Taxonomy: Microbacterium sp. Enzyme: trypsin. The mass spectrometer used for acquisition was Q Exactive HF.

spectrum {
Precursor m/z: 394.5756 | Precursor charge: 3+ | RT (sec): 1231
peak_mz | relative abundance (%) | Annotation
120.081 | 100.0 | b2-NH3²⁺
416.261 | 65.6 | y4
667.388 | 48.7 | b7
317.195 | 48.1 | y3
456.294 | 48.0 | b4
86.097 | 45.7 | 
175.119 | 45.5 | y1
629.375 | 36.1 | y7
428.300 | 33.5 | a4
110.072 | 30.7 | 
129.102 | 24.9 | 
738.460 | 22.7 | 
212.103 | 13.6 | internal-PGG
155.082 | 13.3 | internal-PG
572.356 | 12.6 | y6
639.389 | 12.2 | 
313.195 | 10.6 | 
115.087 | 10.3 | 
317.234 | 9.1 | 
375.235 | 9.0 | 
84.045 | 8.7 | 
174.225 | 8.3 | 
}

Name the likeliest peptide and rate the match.
RVTVPGGVVAAR
P(correct): 99%

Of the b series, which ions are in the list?
b4 and b7.